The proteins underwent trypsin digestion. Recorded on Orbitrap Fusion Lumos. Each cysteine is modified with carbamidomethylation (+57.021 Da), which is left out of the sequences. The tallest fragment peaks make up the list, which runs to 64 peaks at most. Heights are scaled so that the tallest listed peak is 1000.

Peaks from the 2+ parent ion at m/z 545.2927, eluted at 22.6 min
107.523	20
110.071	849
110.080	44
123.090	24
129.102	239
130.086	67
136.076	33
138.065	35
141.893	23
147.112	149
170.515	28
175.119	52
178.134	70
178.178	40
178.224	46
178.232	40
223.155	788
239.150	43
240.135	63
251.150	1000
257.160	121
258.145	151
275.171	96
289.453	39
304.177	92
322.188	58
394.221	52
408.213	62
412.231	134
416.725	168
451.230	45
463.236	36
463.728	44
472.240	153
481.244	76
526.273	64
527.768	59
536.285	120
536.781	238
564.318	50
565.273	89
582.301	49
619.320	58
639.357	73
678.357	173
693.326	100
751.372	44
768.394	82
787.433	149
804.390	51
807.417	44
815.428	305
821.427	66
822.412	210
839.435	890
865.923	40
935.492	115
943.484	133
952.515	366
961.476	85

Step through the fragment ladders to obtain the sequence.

In neutral form, the 2+ precursor at m/z 545.2927 has a mass of 1088.571 Da.

Series: y; read from: C-terminus; start: water plus a proton (19.018):
y1 147.112: +128.094 = K
y2 275.171: +128.059 = Q
y3 412.231: +137.060 = H
y4 526.273: +114.042 = N
y5 639.357: +113.084 = L/I
y6 768.394: +129.037 = E
y7 839.435: +71.041 = A
y8 952.515: +113.080 = L/I
Step from the final y ion to the whole peptide (MH+): 137.06 = H

b series (read from the N-terminus; start 1.007, a proton):
b2 251.150: +250.143 = maybe H + L/I; order not shown
b3 322.188: +71.038 = A
b4 451.230: +129.042 = E
b5 564.318: +113.088 = L/I
b6 678.357: +114.039 = N
b8 943.484: +265.127 = maybe H + Q; order not shown
From the final b ion to the full peptide (MH+, water subtracted): 128.08 = K

The spectrum matches HLAELNHQK, whose calculated mass is 1088.573 Da. The ladders do not distinguish L from I.

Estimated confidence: 0.99
Peak labels:
147.112 → y1
275.171 → y2
412.231 → y3
526.273 → y4
639.357 → y5
768.394 → y6
839.435 → y7
952.515 → y8
251.150 → b2
322.188 → b3
451.230 → b4
564.318 → b5
678.357 → b6
408.213 → b7++
943.484 → b8
472.240 → b8++
129.102 → y1-H2O
130.086 → y1-NH3
257.160 → y2-H2O
258.145 → y2-NH3
394.221 → y3-H2O
751.372 → y6-NH3
821.427 → y7-H2O
822.412 → y7-NH3
935.492 → y8-NH3
304.177 → b3-H2O
463.236 → b8-H2O++
463.728 → b8-NH3++
223.155 → a2
536.285 → parent-H2O++
536.781 → parent-NH3++
110.071 → immonium H